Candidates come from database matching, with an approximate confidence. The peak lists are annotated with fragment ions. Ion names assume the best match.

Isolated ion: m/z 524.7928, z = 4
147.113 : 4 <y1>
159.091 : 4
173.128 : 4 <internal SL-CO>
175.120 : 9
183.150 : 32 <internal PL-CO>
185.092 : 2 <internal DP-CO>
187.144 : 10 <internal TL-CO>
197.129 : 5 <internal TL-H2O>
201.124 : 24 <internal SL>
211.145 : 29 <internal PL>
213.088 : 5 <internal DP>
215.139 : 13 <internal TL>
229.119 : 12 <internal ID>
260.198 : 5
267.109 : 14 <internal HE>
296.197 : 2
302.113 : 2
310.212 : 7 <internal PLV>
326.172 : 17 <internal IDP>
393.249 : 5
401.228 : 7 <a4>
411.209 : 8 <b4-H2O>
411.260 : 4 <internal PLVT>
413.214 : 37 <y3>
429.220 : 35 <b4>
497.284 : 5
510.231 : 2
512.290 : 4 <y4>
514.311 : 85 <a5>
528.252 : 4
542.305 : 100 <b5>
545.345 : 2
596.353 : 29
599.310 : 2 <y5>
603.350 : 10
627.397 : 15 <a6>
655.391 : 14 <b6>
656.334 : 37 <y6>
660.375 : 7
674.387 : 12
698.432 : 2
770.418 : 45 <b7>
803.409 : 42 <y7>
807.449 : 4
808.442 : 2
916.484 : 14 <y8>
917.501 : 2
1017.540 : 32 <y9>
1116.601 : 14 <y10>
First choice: RQGSLIDPLVTLFGSVHEK
Posterior probability: 99%
Elemental formula: C94H154N26O28
Calculated mass: 2095.1426 Da
Bond coverage: 13 of 18
Precursor neutral mass: 2095.142 Da

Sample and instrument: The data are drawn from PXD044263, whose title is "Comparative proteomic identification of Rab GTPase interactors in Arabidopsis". The sample was prepared from Arabidopsis thaliana. Sample details: strain: Col-0; material: roots; treatment: naphthyl acetic acid; dose: 5 µM; time: 3 days after treatment (17 days growth); medium: 0.3x Murashige and Skoog, 1% sucrose, liquid; extract: anti-GFP co-immunoprecipitation of crosslinked microsomes. The digestion used trypsin. Analysis was carried out on Q Exactive.